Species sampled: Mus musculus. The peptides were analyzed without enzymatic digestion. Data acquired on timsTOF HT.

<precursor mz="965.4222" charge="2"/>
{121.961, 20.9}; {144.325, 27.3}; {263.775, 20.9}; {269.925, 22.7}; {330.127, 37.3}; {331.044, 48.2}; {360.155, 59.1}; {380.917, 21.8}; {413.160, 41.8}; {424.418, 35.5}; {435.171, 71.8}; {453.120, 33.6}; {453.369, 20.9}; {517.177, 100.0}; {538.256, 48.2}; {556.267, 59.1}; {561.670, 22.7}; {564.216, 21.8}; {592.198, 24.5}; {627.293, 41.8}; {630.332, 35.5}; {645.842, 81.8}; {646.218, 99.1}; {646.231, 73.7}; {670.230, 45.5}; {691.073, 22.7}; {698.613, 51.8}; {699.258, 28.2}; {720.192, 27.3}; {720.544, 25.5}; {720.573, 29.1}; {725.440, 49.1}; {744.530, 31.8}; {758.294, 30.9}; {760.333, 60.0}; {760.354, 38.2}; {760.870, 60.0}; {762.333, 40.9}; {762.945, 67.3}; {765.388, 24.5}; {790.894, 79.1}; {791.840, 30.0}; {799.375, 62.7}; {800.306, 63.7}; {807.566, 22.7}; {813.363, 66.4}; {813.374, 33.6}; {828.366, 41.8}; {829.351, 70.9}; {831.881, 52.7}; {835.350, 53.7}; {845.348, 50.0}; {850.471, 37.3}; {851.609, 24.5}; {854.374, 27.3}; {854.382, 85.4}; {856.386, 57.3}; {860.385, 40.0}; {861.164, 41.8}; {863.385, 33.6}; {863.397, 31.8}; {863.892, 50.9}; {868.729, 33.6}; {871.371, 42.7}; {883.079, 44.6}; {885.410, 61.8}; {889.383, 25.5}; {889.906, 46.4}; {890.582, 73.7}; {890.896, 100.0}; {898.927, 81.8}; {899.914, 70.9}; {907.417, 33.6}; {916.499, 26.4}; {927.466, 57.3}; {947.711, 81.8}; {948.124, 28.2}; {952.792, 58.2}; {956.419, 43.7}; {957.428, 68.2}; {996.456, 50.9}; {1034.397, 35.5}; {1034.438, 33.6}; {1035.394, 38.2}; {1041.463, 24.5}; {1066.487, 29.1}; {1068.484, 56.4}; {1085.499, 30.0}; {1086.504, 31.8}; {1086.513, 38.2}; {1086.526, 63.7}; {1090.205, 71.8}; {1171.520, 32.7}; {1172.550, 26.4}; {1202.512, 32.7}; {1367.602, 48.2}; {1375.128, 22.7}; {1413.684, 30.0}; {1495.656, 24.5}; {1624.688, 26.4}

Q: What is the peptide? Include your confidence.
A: EEEEEAKPVEPVEETAD
Confidence: firm, 99%

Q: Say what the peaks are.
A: y4 435.171, y5 564.216, y7 760.333, y8 889.383, y10 1085.499, y13 1413.684, b4 517.177, b5 646.218, b7 845.348, b9 1041.463, b13 1495.656, b15²⁺ 863.385, y8-H2O 871.371, b15-H2O²⁺ 854.382, b16-H2O²⁺ 889.906, p-H2O²⁺ 956.419, b15²⁺ 13C 863.892, y10 13C 1086.504

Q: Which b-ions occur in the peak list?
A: b4, b5, b7, b9, b13 and b15.

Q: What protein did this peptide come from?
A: Mitochondrial intermembrane space import and assembly protein 40 (Chchd4, Q8VEA4), residues 110 to 126.

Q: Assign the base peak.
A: The peak at m/z 517.177 is the ion b4, which here means the first 4 residues (EEEE), charge 1+.

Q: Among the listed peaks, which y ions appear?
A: y4, y5, y7, y8, y10 and y13.